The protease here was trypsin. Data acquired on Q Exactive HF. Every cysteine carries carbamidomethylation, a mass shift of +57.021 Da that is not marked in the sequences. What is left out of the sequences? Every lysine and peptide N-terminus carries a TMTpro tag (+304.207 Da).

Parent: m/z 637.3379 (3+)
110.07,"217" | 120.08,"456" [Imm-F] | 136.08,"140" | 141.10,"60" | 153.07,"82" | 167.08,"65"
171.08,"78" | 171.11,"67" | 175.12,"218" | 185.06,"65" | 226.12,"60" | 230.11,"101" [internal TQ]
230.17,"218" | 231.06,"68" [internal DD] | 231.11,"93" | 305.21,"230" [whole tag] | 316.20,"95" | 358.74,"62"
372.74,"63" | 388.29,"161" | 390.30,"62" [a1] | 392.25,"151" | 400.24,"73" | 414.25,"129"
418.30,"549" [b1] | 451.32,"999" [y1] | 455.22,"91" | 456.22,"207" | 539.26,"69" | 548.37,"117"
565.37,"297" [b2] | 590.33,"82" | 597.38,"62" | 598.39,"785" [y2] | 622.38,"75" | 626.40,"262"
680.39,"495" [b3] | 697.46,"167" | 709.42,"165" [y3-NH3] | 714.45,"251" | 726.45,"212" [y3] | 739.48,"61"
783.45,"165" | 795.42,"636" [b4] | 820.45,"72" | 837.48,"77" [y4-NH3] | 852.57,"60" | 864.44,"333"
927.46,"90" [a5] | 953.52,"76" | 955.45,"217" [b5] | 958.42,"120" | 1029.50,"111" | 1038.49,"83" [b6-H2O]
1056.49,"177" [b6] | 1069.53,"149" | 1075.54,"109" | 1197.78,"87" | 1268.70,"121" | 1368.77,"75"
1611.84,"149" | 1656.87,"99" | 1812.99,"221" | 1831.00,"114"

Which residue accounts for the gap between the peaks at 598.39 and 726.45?
For a gap of 128.06, the match is glutamine (Q), with residue mass 128.06.

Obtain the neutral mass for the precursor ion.
1908.992 Da. Working: subtract the proton mass 1.00728 from the m/z, then multiply by 3.

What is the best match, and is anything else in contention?
1. LFDDCTQQFK, probability 99%

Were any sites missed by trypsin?
No missed cleavages.